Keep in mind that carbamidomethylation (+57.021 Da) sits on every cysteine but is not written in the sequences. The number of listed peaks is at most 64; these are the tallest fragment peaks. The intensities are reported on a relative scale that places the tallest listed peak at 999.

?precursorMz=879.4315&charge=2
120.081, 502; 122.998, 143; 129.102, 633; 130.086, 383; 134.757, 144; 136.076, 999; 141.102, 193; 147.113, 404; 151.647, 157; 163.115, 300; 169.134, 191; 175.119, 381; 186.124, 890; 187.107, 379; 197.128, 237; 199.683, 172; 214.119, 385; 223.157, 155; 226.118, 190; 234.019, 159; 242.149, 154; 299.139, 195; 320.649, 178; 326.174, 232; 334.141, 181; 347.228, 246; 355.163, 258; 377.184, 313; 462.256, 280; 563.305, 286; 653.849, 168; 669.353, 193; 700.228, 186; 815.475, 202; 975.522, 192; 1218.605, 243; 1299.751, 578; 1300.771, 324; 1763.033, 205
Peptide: NVYYNEIDALTN(+0.98)SIK
Assignment confidence: firm
Modified residues: deamidation on N12; Theoretical neutral mass: 1756.8519 Da; Matched intensity: 45%; Bonds covered: 8 of 14; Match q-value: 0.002; Neutral mass: 1756.848 Da; Order taken from the database: N1-V2, N5-E6, I7-L10, S13-I14
Peaks accounted for: 147.113 is y1+, 347.228 is y3+, 462.256 is y4+, 563.305 is y5+, 975.522 is y9+, 1218.605 is y11+, 214.119 is b2+, 377.184 is b3+, 129.102 is y1-H2O+, 130.086 is y1-NH3+, 186.124 is a2+, 136.076 is imm Y

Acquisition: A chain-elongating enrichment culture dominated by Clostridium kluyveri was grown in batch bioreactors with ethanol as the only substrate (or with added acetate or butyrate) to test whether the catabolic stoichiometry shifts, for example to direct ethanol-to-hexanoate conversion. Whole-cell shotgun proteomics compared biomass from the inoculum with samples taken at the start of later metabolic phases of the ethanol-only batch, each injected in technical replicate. Recorded for this sample: organism: Clostridium kluyveri-dominated enrichment culture; material: cell pellet; medium: mineral medium. The proteins had been digested by trypsin. Mass spectrometer Q Exactive, fragmentation HCD.